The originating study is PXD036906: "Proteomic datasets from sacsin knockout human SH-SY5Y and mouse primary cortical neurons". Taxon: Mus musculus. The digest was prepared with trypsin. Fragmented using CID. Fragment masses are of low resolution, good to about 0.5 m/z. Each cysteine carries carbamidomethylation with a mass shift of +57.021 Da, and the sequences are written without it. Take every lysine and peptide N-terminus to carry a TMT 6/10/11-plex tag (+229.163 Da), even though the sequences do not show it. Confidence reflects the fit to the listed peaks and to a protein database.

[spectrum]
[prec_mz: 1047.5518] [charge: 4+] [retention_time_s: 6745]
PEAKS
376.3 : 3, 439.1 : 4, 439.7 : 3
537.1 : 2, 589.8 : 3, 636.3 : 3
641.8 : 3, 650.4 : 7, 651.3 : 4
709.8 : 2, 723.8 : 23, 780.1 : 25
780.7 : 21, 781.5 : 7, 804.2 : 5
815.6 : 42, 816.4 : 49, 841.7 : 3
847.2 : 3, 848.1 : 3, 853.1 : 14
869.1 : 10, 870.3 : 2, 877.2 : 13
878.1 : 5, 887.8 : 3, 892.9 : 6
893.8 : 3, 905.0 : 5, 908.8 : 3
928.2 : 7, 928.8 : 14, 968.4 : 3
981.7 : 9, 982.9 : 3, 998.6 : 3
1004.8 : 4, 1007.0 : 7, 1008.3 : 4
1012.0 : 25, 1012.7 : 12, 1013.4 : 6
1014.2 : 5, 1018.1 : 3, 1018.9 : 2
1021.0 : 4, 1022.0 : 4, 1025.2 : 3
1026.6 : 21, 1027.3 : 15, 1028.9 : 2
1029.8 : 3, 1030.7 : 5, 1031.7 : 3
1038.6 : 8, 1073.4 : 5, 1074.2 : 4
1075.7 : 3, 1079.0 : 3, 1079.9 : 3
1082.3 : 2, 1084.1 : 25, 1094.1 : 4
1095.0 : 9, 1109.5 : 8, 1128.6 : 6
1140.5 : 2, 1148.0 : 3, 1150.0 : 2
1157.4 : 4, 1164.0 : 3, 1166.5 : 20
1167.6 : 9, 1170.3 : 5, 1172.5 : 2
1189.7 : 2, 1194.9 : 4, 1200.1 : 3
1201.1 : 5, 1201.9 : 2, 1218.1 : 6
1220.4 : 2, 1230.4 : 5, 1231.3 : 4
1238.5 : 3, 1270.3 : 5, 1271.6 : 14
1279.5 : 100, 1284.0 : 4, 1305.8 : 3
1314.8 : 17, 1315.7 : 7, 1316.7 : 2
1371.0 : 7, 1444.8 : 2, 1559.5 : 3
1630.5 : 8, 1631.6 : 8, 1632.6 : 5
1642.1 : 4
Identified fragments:
y1	376.3
y13 2+	869.1
y19 2+	1166.5
y22 2+	1279.5
y22 3+	853.1
y23 2+	1314.8
y23 3+	877.2
y25 2+	1444.8
b9 2+	723.8
b10 2+	780.7
b11 2+	816.4
b14 2+	928.8
b27 3+	1095.0
b16-NH3 2+ or b16-H2O 2+	1012.0
y18-NH3 2+ or y18-H2O 2+	1109.5
b32 3+ or a8	1271.6
Potential peptides:
1. RVEEIWQEFLAPGAPSAINLDSHSYEITSQNVK (99%)
Monoisotopic mass: 4186.1741 Da; Error: +1.0 ppm; Backbone bonds with an ion: 8 of 32; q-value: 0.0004; Taxon: Mus musculus; Order not fixed by the main ion series: R1-E8, P12-A14, P15-L20, D21-I27, T28-V32